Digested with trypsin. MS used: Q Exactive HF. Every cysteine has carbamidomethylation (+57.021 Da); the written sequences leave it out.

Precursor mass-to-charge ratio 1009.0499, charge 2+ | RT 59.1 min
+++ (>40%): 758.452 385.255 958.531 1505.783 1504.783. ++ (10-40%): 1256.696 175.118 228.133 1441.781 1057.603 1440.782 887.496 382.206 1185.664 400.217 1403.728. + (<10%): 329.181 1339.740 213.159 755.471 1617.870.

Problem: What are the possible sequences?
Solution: VQTAITM(ox)AQVAEPYLPLR (confidence 90%)

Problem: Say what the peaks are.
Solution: y1+ = 175.118 | b2+ = 228.133 | b3+ = 329.181 | b4-H2O+ = 382.206 | y3+ = 385.255 | b4+ = 400.217 | y6+ = 758.452 | y7+ = 887.496 | y8+ = 958.531 | y9+ = 1057.603 | y10+ = 1185.664 | y11+ = 1256.696 | y12-CH4SO+ = 1339.740 | y12+ = 1403.728 | y13-CH4SO+ = 1440.782 | y13-CH4SO+ isotope = 1441.781 | y13+ = 1504.783 | y13+ isotope = 1505.783 | y14+ = 1617.870

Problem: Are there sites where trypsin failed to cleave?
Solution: No missed cleavages.

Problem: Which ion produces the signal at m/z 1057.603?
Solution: The m/z 1057.603 peak is y9+, meaning the last 9 residues (VAEPYLPLR), charge 1+.

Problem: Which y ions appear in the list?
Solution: y1, y3, y6, y7, y8, y9, y10, y11, y12, y13 and y14.